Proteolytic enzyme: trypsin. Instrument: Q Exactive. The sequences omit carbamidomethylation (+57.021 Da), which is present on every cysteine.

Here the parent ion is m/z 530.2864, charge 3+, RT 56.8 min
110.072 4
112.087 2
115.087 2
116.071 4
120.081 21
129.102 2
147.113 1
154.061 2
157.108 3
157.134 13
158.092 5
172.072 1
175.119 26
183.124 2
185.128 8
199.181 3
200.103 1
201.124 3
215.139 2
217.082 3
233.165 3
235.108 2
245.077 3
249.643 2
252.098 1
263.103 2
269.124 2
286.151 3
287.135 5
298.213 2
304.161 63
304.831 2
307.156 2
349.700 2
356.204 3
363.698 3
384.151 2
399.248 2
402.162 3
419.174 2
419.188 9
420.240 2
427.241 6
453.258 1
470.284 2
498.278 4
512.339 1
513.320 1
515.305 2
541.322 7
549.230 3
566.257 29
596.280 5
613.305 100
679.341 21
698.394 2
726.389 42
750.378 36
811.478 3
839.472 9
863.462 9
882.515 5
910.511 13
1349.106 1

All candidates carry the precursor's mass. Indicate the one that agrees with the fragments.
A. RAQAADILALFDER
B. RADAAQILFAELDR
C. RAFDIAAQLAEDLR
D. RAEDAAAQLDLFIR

Answer: A
Count the b and y ions that match: 18 for A, 9 for B, 1 for C and 1 for D.

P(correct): 0.99
Fragment ions:
175.12	y1
304.16	y2
419.19	y3
566.26	y4
679.34	y5
750.38	y6
863.46	y7
356.20	b3
427.24	b4
498.28	b5
249.64	b5++
613.31	b6
307.16	b6++
726.39	b7
363.70	b7++
839.47	b8
420.24	b8++
910.51	b9
157.11	y1-H2O
158.09	y1-NH3
286.15	y2-H2O
287.14	y2-NH3
402.16	y3-NH3
549.23	y4-NH3
596.28	b6-NH3
399.25	a4
470.28	a5
698.39	a7
811.48	a8
882.52	a9
157.13	int(LA-CO)
185.13	int(LA)
200.10	int(AQ)
217.08	int(DE-CO)
235.11	int(FD-CO)
245.08	int(DE)
263.10	int(FD)
298.21	int(ILA)
112.09	imm. R-NH3
120.08	imm. F